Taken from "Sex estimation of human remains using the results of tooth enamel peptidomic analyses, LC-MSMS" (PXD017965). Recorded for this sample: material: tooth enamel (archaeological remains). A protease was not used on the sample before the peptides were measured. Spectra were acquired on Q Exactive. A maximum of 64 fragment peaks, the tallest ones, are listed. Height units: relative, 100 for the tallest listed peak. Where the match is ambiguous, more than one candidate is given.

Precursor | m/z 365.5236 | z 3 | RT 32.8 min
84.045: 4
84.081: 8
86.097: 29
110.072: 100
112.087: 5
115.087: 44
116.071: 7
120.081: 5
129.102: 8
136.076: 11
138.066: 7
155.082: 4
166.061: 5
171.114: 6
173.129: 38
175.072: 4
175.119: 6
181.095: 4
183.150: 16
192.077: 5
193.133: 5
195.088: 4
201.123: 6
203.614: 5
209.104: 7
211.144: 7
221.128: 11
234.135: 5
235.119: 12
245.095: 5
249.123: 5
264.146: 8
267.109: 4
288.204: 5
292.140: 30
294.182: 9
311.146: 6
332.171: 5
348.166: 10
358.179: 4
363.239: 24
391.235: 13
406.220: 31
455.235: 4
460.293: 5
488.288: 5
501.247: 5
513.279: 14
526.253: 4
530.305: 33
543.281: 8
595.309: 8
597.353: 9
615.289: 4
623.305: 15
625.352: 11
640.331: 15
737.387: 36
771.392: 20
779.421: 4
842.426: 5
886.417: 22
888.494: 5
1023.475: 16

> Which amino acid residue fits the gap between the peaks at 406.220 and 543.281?
The observed gap, 137.061, agrees with the residue mass of histidine (H), 137.059.

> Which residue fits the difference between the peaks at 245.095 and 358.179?
The gap comes to 113.084. The residue that fits is leucine or isoleucine (L/I), residue mass 113.084.

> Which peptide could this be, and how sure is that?
M[Oxidation]PLPPHPGHP-[Amidated] - 0.99

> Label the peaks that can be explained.
115.087 is y1, 406.220 is y4, 203.614 is y4 2+, 543.281 is y5, 640.331 is y6, 737.387 is y7, 245.095 is b2, 358.179 is b3, 455.235 is b4, 234.135 is y2-H2O, 294.182 is b3-CH4SO, 391.235 is b4-CH4SO, 488.288 is b5-CH4SO, 779.421 is b8-CH4SO, 292.140 is internal-HPG, 332.171 is internal-PPH, 526.253 is internal-PHPGH, 623.305 is internal-PPHPGH, 86.097 is Imm-L/I, 110.072 is Imm-H

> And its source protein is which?
Amelogenin, X isoform (AMELX, Q99217), residues 17 to 26 (other genes whose proteins hold it: 1).

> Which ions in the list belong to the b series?
b2, b3 and b4.